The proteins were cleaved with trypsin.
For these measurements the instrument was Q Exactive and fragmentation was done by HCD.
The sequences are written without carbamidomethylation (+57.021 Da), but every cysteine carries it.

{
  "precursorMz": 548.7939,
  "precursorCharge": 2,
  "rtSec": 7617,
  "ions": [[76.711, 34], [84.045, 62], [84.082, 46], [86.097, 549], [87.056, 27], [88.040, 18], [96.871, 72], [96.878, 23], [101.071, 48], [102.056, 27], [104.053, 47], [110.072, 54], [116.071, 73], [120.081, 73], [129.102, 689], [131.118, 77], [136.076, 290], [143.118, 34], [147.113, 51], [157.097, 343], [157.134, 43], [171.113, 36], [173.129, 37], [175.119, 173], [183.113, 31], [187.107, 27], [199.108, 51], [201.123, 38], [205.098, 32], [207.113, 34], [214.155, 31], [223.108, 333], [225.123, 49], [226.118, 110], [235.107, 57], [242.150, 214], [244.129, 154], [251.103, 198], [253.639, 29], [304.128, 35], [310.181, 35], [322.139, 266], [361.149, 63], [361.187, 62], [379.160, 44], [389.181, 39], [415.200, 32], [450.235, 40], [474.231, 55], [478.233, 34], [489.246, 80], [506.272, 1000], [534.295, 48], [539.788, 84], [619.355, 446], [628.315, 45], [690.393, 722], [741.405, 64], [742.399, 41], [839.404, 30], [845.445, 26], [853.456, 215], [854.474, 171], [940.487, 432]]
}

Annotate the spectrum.
175.119: y1 +R, 506.272: y4 +PAY, 619.355: y5 +L, 310.181: y5 2+, 690.393: y6 +A, 853.456: y7 +Y, 940.487: y8 +S, 157.097: b2 +GV, 244.129: b3 +S, 478.233: b5 +YA, 489.246: y4-NH3, 226.118: b3-H2O, 389.181: b4-H2O, 129.102: a2, 450.235: a5, 539.788: parent-H2O 2+, 187.107: int VS, 207.113: int YA-CO, 223.108: int SY-CO, 235.107: int YA, 251.103: int SY, 304.128: int SYA-H2O, 322.139: int SYA, 86.097: immonium L/I, 136.076: immonium Y

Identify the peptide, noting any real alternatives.
* GVSYALPAYR (very strong, 99%)

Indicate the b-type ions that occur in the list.
b2, b3 and b5.

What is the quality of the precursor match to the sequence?
The mass error is +1.8 ppm, as the calculated m/z is 548.7929.